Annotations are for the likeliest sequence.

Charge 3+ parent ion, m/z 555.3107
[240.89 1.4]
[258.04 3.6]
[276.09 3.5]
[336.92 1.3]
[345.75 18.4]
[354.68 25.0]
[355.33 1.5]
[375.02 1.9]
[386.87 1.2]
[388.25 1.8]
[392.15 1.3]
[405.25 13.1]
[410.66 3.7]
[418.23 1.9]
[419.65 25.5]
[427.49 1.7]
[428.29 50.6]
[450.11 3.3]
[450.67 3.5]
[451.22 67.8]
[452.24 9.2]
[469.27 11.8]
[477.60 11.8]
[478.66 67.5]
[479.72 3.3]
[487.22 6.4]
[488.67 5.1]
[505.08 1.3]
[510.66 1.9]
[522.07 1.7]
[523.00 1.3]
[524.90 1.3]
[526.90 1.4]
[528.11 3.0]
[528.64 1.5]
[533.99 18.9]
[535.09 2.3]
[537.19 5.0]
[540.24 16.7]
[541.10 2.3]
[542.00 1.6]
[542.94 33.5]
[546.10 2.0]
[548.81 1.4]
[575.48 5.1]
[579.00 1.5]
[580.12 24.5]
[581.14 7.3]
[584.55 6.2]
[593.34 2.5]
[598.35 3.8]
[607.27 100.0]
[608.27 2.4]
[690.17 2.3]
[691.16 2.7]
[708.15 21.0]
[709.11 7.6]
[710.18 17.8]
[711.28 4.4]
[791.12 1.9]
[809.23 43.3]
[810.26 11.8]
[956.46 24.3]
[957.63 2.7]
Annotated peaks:
* 451.22 = y1
* 580.12 = y2
* 708.15 = y3
* 354.68 = y3²⁺
* 428.29 = y4²⁺
* 477.60 = y5²⁺
* 710.18 = b3
* 809.23 = b4
* 405.25 = b4²⁺
* 478.66 = b5²⁺
* 542.94 = b6²⁺
* 607.27 = b7²⁺
* 690.17 = y3-H2O
* 691.16 = y3-NH3
* 419.65 = y4-NH3²⁺ or y4-H2O²⁺
* 452.24 = y1 isotope
* 709.11 = y3 isotope
* 711.28 = b3 isotope
* 810.26 = b4 isotope
Candidates, best first:
1) [TMTpro]-LYEVM[Oxidation]QEK[TMTpro] (high)
PTMs: a TMTpro tag on the N-terminus, oxidation on M5 and a TMTpro tag on K8; Molecular formula: C62[13C]14H124N12[15N]4O22S; Precursor mass error: -2.7 ppm; Explained intensity: 73%; Bonds covered: 5 of 7; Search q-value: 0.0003; Observed mass: 1662.910 Da

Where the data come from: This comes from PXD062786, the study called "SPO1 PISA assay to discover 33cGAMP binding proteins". Organism: Bacillus phage SPO1. Experimental condition: material: phage-infected cell lysate; extract: soluble protein after heat treatment (PISA); multiplexed conditions: buffer control, 3′3′-cGAMP 200 µM, 3′3′-cGG 200 µM; heat gradient 48–58 °C. Proteolytic enzyme: trypsin. Instrument = Orbitrap Eclipse; fragmentation = CID. Fragment masses are of low resolution, good to about 0.5 m/z.